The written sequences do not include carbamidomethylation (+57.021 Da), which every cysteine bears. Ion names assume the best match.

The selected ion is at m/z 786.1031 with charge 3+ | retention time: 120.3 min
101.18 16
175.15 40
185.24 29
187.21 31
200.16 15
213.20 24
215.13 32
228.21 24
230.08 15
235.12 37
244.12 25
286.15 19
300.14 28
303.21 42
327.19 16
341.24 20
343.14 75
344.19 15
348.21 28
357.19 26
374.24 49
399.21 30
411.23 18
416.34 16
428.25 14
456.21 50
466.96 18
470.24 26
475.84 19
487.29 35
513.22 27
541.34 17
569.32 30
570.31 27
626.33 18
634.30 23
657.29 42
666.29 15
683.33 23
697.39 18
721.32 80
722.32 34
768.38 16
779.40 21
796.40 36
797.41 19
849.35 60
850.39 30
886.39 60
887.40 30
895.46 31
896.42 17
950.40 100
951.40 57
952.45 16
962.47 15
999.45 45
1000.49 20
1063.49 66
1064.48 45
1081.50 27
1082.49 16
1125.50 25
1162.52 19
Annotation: 175.15 = y_1; 303.21 = y_2; 374.24 = y_3; 487.29 = y_4; 244.12 = y_4(2+); 634.30 = y_5; 721.32 = y_6; 849.35 = y_7; 950.40 = y_8; 475.84 = y_8(2+); 1063.49 = y_9; 1162.52 = y_10; 215.13 = b_2; 343.14 = b_3; 456.21 = b_4; 569.32 = b_5; 683.33 = b_6; 796.40 = b_7; 895.46 = b_8; 1081.50 = b_10; 286.15 = y_2-NH3; 357.19 = y_3-NH3; 470.24 = y_4-NH3; 666.29 = b_6-NH3; 779.40 = b_7-NH3; 187.21 = a_2; 428.25 = a_4; 541.34 = b_10(2+) or a_5; 722.32 = y_6 isotope; 797.41 = b_7 isotope; 850.39 = y_7 isotope; 896.42 = b_8 isotope; 951.40 = y_8 isotope; 1064.48 = y_9 isotope; 1082.49 = b_10 isotope
Peptide: VDQLINLVGELVITQSM(ox)LAQR
Match probability: 99%
Chemical formula: C102H178N28O33S
Calculated mass: 2355.2832 Da
Mass error: +1.8 ppm
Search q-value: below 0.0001
Residues whose order the peaks leave open: V1-D2, G9-E10

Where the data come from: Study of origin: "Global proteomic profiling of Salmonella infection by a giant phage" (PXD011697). Source species: Salmonella phage SPN3US. Conditions of this sample: material: cells; medium: M9CA medium with glucose. Proteins were proteolysed with trypsin. Instrument = Orbitrap Fusion Lumos. The fragment scans are low resolution (about ±0.5 m/z).